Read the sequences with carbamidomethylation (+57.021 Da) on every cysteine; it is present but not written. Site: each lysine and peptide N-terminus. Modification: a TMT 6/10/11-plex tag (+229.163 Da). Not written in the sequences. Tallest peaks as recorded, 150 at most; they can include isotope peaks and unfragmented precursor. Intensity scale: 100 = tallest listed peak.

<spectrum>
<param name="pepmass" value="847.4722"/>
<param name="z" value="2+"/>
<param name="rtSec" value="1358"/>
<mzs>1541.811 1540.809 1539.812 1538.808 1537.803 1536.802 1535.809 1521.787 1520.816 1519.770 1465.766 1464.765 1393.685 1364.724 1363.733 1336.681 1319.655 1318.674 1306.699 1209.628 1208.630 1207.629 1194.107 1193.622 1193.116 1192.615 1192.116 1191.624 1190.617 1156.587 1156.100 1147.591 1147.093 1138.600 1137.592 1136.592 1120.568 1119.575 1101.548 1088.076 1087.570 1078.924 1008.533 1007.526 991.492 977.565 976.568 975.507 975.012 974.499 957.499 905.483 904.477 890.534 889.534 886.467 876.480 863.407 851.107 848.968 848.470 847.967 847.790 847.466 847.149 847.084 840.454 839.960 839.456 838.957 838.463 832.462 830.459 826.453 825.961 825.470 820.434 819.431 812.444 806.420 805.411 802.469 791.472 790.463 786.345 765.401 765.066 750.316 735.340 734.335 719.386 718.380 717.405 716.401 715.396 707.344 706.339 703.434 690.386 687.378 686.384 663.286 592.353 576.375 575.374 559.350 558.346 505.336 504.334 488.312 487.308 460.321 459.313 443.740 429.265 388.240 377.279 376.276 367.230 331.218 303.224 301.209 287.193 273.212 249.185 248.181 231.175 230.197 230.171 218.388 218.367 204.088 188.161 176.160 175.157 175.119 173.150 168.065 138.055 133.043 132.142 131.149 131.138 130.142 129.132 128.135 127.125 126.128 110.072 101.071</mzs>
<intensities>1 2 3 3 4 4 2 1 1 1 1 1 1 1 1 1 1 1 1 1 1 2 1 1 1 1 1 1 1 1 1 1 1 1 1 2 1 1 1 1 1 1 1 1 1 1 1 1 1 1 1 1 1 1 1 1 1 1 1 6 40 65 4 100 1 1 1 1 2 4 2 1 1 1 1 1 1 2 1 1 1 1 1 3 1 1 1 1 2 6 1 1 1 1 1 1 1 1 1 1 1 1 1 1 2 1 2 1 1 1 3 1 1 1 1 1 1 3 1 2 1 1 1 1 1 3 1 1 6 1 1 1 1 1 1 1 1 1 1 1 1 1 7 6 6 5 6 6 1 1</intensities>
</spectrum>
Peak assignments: Q immonium 101.07 | reporter ion 126.13 | reporter ion 127.13 | reporter ion 128.14 | reporter ion 129.13 | reporter ion 130.14 | reporter ion 131.14 | reporter ion 131.15 | reporter ion isotope 132.14 | C(cam) immonium 133.04 | cleaved tag 230.17 | cleaved tag isotope 231.18 | a1 303.22 | b1 331.22 | y1 376.28 | y1 isotope 377.28 | b2 388.24 | a3 459.31 | b3 487.31 | b3 isotope 488.31 | y2 504.33 | y2 isotope 505.34 | b4 558.35 | b4 isotope 559.35 | y3 575.37 | y3 isotope 576.38 | a5 690.39 | y4 703.43 | b5 718.38 | b5 isotope 719.39 | y5 790.46 | y5 isotope 791.47 | b6 805.41 | b6 isotope 806.42 | precursor-18^2 838.46 | precursor-17^2 838.96 | precursor-17^2 isotope 839.46 | precursor-17^2 2nd isotope 839.96 | precursor^2 847.47 | precursor^2 isotope 847.97 | precursor^2 2nd isotope 848.47 | precursor^2 3rd isotope 848.97 | a7 876.48 | b7-18 886.47 | y6 889.53 | y6 isotope 890.53 | b7 904.48 | b7 isotope 905.48 | y7 976.57 | y7 isotope 977.57 | b9-18 1101.55 | b9 1119.58 | y8 1136.59 | y8 isotope 1137.59 | y8 2nd isotope 1138.60 | b10 1190.62 | b10 isotope 1191.62 | y9 1207.63 | y9 isotope 1208.63 | y9 2nd isotope 1209.63 | y10 1306.70 | b11 1318.67 | y11 1363.73 | y11 isotope 1364.72
Sequence: TGVACSVSQAQK [near certain]
PTMs: only the fixed ones
Chemical formula: C65[13C]8H126N18[15N]2O23S
Theoretical neutral mass: 1692.9234 Da
Intensity explained: 81%
Backbone bonds with an ion: 11 of 11
Stretches of unproven order: none
Another precursor seems to contribute: HSCGDGFCSRPNMCTCPSGQISPSCGSR/4 at m/z 847.86, with y1 175.12 | y6 663.29 | y7 750.32 | b5 786.35 | y8 863.41

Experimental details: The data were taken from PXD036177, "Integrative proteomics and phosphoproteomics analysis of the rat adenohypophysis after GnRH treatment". Sampled organism(s): Rattus norvegicus. Sample conditions: material: adenohypophysis; multiplexed conditions: negative control and GnRH (gonadorelin) treated. The proteins had been digested by trypsin. Recorded with HCD fragmentation (instrument: Q Exactive HF).